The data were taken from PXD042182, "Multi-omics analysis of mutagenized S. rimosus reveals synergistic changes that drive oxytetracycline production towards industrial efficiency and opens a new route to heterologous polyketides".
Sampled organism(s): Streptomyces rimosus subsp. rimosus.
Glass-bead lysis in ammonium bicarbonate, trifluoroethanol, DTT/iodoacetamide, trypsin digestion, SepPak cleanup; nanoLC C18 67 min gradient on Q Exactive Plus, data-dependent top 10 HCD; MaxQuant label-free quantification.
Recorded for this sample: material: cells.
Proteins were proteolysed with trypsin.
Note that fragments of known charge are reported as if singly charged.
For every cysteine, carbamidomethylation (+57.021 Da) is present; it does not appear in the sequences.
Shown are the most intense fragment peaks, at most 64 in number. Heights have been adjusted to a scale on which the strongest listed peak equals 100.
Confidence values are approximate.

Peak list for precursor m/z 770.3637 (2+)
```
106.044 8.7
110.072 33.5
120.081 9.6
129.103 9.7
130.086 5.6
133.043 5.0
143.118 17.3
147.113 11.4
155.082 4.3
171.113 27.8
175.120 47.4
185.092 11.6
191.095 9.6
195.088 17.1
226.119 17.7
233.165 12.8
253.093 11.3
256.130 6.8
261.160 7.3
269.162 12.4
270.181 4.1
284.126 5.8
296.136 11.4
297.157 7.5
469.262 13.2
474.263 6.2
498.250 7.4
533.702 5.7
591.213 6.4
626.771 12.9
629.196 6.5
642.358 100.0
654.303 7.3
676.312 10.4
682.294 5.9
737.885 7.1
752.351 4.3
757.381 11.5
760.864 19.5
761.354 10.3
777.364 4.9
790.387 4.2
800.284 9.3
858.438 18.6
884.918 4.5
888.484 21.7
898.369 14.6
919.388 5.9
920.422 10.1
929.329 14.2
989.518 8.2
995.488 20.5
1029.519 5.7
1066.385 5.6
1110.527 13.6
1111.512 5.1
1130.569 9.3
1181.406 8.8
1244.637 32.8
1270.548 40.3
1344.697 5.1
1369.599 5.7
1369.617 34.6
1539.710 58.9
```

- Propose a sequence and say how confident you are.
    AVVCDHTDPAALDR	0.99

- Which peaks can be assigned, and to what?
  y1 = 175.120; y4 = 474.263; y6 = 642.358; y7 = 757.381; y8 = 858.438; y9 = 995.488; y9^2 = 498.250; y10 = 1110.527; y11 = 1270.548; y12 = 1369.617; b2 = 171.113; b3 = 270.181; b6 = 682.294; b8 = 898.369; y11-H2O^2 = 626.771; y12-H2O^2 = 676.312; a2 = 143.118; a6 = 654.303; parent-H2O^2 = 761.354; internal DH = 253.093; internal DPA = 284.126; immonium H = 110.072; immonium C(cam) = 133.043

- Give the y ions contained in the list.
  y1, y4, y6, y7, y8, y9, y10, y11 and y12.

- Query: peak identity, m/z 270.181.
  m/z 270.181 is labelled b3, which refers to the first 3 residues (AVV), charge 1+.

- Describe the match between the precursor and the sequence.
  The computed m/z is 770.3646; the error is therefore -1.2 ppm.

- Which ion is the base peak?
  The peak at m/z 642.358 is assigned to y6, which represents the last 6 residues (PAALDR), charge 1+.